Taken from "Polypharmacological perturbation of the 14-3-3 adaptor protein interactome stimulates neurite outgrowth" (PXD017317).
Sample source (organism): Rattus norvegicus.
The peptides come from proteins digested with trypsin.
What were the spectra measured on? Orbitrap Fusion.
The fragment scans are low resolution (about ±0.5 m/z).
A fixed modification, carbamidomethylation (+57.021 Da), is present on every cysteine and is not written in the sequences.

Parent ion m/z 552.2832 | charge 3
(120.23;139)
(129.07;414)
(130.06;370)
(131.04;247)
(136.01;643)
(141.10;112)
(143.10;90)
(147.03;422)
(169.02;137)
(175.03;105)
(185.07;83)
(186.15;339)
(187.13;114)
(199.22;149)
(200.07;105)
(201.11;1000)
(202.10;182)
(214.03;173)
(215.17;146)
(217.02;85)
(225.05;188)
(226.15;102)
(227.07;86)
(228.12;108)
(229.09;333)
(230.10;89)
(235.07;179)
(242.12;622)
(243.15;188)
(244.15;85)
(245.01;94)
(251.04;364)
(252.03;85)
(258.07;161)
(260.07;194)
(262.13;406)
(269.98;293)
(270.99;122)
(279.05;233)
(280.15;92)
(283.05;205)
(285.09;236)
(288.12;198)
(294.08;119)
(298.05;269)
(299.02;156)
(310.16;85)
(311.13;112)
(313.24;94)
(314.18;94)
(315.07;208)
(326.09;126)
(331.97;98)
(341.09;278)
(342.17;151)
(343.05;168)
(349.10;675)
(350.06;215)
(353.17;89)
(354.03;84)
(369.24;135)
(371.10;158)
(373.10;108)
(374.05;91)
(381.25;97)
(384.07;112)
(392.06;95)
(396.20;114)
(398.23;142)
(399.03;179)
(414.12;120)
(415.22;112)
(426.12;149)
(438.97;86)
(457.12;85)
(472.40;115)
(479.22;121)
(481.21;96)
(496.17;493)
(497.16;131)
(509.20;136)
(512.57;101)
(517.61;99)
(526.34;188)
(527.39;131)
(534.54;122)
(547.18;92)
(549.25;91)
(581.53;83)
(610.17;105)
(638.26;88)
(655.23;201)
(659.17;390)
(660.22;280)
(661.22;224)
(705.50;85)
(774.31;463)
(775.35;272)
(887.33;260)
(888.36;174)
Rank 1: LQVGQELIDYFSDK
P(correct): 99%
Mods: none
Bonds covered: 11 of 13
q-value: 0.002
Species: Rattus norvegicus
Neutral mass: 1653.828 Da
Residues whose order the peaks leave open: L1-Q2, Q5-E6
Marked peaks: y1-H2O 129.07 | immonium Y 136.01 | y1 147.03 | b2-NH3 225.05 | b2 242.12 | y2-NH3 245.01 | y2 262.13 | b3 341.09 | y3 349.10 | y3 isotope 350.06 | b4 398.23 | y4 496.17 | y4 isotope 497.16 | b5-NH3 509.20 | b6-NH3 638.26 | b6 655.23 | y5 659.17 | y6 774.31 | y6 isotope 775.35 | y7 887.33 | y7 isotope 888.36